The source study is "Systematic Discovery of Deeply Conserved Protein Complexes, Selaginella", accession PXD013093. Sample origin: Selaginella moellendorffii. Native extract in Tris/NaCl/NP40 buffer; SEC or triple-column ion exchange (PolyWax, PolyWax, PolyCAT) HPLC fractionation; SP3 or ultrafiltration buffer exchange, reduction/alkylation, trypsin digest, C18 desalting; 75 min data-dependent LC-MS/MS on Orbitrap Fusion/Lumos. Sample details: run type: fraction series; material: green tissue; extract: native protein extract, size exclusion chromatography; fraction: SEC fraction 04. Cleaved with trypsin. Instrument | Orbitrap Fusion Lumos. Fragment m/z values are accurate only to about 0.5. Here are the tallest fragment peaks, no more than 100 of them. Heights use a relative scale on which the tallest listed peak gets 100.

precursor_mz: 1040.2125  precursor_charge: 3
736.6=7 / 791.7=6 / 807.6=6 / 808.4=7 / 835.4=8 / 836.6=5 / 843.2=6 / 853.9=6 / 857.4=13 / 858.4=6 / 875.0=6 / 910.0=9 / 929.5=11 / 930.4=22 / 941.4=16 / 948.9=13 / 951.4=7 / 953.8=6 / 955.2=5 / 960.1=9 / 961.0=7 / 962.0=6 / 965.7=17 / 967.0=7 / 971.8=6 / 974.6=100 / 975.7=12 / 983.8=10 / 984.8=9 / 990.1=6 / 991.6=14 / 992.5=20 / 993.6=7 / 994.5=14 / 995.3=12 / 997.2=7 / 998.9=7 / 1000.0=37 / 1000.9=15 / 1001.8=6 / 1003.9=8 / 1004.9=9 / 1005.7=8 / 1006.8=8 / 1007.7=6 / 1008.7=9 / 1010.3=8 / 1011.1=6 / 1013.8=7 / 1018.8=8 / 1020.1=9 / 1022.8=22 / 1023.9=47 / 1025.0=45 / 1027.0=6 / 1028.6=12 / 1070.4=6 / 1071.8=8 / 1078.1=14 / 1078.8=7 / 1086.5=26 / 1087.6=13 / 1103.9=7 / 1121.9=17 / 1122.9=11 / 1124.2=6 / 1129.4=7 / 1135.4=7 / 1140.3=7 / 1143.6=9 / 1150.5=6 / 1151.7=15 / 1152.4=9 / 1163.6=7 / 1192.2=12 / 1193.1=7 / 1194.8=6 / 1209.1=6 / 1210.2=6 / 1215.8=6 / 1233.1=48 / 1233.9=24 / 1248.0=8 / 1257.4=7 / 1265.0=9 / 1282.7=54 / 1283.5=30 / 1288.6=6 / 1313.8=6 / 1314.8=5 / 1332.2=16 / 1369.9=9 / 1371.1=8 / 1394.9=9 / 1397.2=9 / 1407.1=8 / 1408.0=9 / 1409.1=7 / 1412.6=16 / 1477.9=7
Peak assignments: none made
Top candidate: none found
Measured neutral mass: 3117.616 Da